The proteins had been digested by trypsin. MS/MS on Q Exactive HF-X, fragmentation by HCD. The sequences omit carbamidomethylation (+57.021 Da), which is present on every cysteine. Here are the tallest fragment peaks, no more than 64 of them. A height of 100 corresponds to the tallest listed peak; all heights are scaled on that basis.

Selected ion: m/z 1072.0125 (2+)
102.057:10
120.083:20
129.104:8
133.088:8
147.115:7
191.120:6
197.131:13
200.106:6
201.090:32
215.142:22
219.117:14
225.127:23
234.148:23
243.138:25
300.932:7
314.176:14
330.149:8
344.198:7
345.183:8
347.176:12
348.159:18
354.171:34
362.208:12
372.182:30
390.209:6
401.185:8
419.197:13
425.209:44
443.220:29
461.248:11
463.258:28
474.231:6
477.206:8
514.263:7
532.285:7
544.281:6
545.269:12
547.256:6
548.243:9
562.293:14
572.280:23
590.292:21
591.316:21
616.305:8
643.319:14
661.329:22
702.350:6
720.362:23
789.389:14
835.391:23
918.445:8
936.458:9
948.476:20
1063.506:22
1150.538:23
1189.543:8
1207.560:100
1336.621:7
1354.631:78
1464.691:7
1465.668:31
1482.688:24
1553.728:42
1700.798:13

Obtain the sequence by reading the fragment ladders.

The precursor m/z of 1072.0125 at charge 2+ translates to a neutral mass of 2142.010 Da.

Beginning at water plus a proton (19.018), read the y ions from the C-terminus:
y1 147.115: +128.097 = K
y2 234.148: +87.033 = S
y3 362.208: +128.060 = Q
y4 463.258: +101.050 = T
y5 591.316: +128.058 = Q
y6 720.362: +129.046 = E
y7 835.391: +115.029 = D
y8 948.476: +113.085 = L/I
y9 1063.506: +115.030 = D
y10 1150.538: +87.032 = S
y11 1207.560: +57.022 = G
y12 1354.631: +147.071 = F
y13 1482.688: +128.057 = Q
y14 1553.728: +71.040 = A
y15 1700.798: +147.070 = F
Going from the last y ion to the whole peptide (MH+): 442.22 = an unresolved gap

b series, read from the N-terminus, starting from a proton (1.007):
b2 243.138: +242.131 = a mass that would fit E + L/I, or K + N
b3 372.182: +129.044 = E
b4 443.220: +71.038 = A
b5 590.292: +147.072 = F
b6 661.329: +71.037 = A
b7 789.389: +128.060 = Q
b8 936.458: +147.069 = F

The steps fix [242.131 Da]EAFAQFGSDLDEQTQSK, where a mass stands for residues that they leave open. L = Leu or Ile.

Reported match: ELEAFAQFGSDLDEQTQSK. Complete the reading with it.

The gap of 242.131 is EL, calculated 242.127.
Whole peptide: calculated 2141.975 Da, measured 2142.010.

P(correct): 0.99
Peak identities: y1 +K 147.115, y2 +S 234.148, y3 +Q 362.208, y4 +T 463.258, y5 +Q 591.316, y6 +E 720.362, y7 +D 835.391, y8 +L 948.476, y9 +D 1063.506, y10 +S 1150.538, y11 +G 1207.560, y12 +F 1354.631, y13 +Q 1482.688, y14 +A 1553.728, y15 +F 1700.798, b2 +EL 243.138, b3 +E 372.182, b4 +A 443.220, b5 +F 590.292, b6 +A 661.329, b7 +Q 789.389, b8 +F 936.458, y1-H2O 129.104, y3-H2O 344.198, y3-NH3 345.183, y6-H2O 702.350, y11-H2O 1189.543, y12-H2O 1336.621, y13-H2O 1464.691, y13-NH3 1465.668, b2-H2O 225.127, b3-H2O 354.171, b4-H2O 425.209, b5-H2O 572.280, b6-H2O 643.319, b8-H2O 918.445, a1 102.057, a2 215.142, a5 562.293, internal-AF-CO 191.120, internal-AQ 200.106, internal-EA 201.090, internal-AF 219.117, internal-LEA 314.176, internal-EAF-H2O 330.149, internal-FAQ 347.176, internal-EAF 348.159, internal-EAFA 419.197, internal-LEAF 461.248, imm. F 120.083